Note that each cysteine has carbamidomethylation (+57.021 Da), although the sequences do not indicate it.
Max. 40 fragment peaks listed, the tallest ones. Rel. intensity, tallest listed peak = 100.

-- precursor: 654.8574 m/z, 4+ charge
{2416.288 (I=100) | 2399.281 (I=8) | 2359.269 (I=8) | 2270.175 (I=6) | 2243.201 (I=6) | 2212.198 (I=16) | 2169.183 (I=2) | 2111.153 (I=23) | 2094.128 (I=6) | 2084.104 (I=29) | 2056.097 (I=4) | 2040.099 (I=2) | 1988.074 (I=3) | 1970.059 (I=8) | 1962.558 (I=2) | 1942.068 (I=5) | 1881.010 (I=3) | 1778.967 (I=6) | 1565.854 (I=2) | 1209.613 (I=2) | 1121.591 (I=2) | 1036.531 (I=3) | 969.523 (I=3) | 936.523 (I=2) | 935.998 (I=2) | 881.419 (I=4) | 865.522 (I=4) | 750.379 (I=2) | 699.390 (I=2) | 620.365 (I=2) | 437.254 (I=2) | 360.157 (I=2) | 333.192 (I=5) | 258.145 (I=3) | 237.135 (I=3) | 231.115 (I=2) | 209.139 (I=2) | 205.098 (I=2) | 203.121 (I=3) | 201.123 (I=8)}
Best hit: SLGFTPYLRQAGSIRYIFVNWK (fairly high, 90%)
Chemical formula: C125H186N32O30 | Calculated mass: 2615.4013 Da | Precursor error: -0.3 ppm | Matched intensity: 61% | Bonds covered: 6 of 21 | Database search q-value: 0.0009 | Protein's organism: Nematostella vectensis | Measured neutral mass: 2615.400 Da | Order taken from the database: S1-L2, P6-R15, Y16-N20, W21-K22
Peak annotations:
201.12	b2
205.10	internal-GF
258.15	b3
333.19	y2
969.52	y7
2094.13	y17-NH3
2111.15	y17
2212.20	y18
2359.27	y19
2399.28	y20-NH3
2416.29	y20

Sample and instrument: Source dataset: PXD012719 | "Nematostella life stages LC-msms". Sample from Nematostella vectensis. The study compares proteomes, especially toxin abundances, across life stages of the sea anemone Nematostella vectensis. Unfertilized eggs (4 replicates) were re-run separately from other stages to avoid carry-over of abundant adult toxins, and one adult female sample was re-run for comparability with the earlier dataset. enzyme=trypsin. Which instrument? Q Exactive. Charge deconvolution was applied to those fragments whose charge was readable.